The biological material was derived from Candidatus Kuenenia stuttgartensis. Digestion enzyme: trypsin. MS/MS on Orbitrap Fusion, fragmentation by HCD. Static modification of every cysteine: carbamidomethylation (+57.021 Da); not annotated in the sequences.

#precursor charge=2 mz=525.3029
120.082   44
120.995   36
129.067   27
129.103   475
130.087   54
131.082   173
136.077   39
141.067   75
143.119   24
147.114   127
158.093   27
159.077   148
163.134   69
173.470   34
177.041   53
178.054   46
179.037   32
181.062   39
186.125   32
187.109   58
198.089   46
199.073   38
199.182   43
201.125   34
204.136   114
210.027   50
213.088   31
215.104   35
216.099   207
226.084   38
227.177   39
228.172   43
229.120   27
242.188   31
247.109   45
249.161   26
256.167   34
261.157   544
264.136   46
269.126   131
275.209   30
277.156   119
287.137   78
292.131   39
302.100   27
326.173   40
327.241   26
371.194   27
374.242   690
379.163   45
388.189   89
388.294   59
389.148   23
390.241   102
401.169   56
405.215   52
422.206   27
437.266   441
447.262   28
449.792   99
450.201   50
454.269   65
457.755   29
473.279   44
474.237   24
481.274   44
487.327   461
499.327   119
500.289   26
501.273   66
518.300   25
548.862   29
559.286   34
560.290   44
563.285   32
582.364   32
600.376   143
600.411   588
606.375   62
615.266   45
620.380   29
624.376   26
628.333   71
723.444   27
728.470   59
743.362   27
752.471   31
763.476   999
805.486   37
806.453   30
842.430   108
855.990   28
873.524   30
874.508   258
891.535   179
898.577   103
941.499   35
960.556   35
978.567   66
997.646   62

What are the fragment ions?
147.114 y1; 204.136 y2; 261.157 y3; 374.242 y4; 487.327 y5; 600.411 y6; 763.476 y7; 891.535 y8; 978.567 y9; 159.077 b2; 287.137 b3; 450.201 b4; 563.285 b5; 129.103 y1-18; 130.087 y1-17; 186.125 y2-18; 187.109 y2-17; 874.508 y8-17; 960.556 y9-18; 481.274 y9-17(2+); 141.067 b2-18; 269.126 b3-18; 131.082 a2; 422.206 a4; 198.089 internal-SQ-18; 199.182 internal-LI-28; 216.099 internal-SQ; 227.177 internal-LI; 249.161 internal-YL-28; 264.136 internal-QY-28; 277.156 internal-YL; 292.131 internal-QY; 379.163 internal-SQY; 390.241 internal-YLI; 405.215 internal-QYL; 518.300 internal-QYLI; 136.077 immonium Y

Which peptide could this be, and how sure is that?
ASQYLILGGK
How sure: 99%

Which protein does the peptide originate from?
Putative methanol dehydrogenase regulatory protein (moxR, Q1PVI8, Kuenenia stuttgartiensis), residues 271 to 280.

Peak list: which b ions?
b2, b3, b4 and b5.

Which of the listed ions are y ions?
y1, y2, y3, y4, y5, y6, y7, y8 and y9.